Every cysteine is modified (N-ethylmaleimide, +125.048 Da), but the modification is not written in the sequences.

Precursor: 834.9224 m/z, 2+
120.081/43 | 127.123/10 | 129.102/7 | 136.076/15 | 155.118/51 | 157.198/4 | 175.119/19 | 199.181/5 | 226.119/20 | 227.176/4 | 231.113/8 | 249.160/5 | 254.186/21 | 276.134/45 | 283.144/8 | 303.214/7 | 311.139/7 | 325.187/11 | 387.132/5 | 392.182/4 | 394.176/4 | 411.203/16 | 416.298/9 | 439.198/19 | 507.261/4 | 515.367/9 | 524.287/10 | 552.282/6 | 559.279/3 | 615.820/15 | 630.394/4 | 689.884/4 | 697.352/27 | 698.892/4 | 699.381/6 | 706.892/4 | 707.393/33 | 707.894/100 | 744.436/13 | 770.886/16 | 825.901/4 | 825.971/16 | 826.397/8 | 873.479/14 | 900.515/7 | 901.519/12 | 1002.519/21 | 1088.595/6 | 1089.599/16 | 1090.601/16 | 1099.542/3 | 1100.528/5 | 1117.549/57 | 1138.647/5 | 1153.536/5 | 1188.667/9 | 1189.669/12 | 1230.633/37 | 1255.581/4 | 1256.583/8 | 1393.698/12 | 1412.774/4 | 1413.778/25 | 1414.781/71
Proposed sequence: GAFYLDEENDVLKR [very likely]
Mods: none
Chemical formula: C74H113N19O25
Error: +8.8 ppm
Share of listed intensity explained: 46%
From protein: Microfibrillar-associated protein 1 (Mfap1, Q9W062)
Location: 383-396
What each peak is: 1117.549 y9; 276.134 b3; 120.081 immonium F; 1230.633 y10; 697.352 y11^2+; 1002.519 y8; 175.119 y1; 439.198 b4; 411.203 a4; 770.886 y12^2+; 136.076 immonium Y; 615.820 y10^2+; 873.479 y7; 744.436 y6; 1393.698 y11; 524.287 a5; 416.298 y3; 515.367 y4; 283.144 int. FY-28; 826.397 precursor-17^2+; 303.214 y2; 311.139 int. FY; 552.282 b5; 1100.528 y9-17; 630.394 y5; 392.182 int. YLD; 559.279 y9^2+; 1099.542 y9-18

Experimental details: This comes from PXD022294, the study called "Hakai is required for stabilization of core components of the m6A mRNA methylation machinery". Species: Drosophila melanogaster. Conditions of this sample: strain: S2R+; material: cells; silac mix: Hakai knockdown (heavy) vs lacZ control knockdown (light), forward. Proteolysis was carried out with trypsin. Instrument and fragmentation method: Q Exactive Plus, HCD.